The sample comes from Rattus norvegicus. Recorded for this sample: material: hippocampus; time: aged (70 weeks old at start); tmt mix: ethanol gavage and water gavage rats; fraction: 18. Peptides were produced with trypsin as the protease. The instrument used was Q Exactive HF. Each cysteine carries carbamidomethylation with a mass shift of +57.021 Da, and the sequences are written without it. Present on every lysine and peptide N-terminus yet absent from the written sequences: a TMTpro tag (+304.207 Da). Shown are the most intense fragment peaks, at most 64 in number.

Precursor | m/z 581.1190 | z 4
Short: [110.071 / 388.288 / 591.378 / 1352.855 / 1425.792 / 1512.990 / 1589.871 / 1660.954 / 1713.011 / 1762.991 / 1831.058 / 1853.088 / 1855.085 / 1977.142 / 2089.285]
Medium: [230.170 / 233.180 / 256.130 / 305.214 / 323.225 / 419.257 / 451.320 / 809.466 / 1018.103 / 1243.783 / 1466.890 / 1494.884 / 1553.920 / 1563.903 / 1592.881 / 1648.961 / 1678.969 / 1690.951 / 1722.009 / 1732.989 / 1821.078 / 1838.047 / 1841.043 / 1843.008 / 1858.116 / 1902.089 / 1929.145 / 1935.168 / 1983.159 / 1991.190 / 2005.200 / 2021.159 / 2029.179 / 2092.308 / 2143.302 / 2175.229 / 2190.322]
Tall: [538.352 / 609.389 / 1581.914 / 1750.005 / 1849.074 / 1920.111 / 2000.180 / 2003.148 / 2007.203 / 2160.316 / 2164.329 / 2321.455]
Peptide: LKKTETQEK (90%)
Modified residues: only the fixed ones; Chemical formula: C79[13C]28H185N17[15N]8O29; Precursor mass error: -0.1 ppm; Explained intensity: 9%; Bonds covered: 2 of 8; Neutral mass: 2320.447 Da; Residues whose order the peaks leave open: L1-E5, T6-E8
Ions assigned:
305.214	whole tag
451.320	y1
809.466	y4
1512.990	b5
2321.455	prec